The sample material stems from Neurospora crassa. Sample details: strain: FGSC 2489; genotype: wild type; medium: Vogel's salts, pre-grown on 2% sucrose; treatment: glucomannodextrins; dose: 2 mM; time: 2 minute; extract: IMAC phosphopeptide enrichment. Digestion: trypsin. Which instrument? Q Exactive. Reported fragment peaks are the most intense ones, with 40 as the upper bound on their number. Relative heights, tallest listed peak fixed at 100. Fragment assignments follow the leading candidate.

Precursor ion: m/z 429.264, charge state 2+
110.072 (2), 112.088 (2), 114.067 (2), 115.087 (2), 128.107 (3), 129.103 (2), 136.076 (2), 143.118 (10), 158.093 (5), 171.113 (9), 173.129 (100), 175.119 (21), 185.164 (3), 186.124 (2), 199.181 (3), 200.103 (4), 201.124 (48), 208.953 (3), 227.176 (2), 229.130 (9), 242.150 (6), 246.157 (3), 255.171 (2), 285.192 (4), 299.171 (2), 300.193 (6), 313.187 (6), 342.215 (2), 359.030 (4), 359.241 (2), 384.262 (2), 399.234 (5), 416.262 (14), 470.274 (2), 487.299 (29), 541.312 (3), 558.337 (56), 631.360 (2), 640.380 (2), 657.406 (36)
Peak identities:
immonium R-NH3: 112.088
internal-VA-CO: 143.118
y1-NH3: 158.093
internal-VA: 171.113
a2: 173.129
y1: 175.119
internal-AAG: 200.103
b2: 201.124
y2-NH3: 229.130
internal-VAA: 242.150
y2: 246.157
internal-VAAG: 299.171
b3: 300.193
internal-AAGL: 313.187
y3-NH3: 342.215
y3: 359.241
y4-NH3: 399.234
y4: 416.262
y5-NH3: 470.274
y5: 487.299
y6-NH3: 541.312
y6: 558.337
y7-NH3: 640.380
y7: 657.406
Rank 1: SLVAAGLAR
ID confidence: 99%
Modified residues: none | Chemical formula: C37H68N12O11 | Intensity explained: 90% | Backbone bonds with an ion: 7 of 8 | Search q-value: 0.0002 | Source protein: S-adenosylmethionine synthase (eth-1, P48466) | Order not shown by the fragments: S1-L2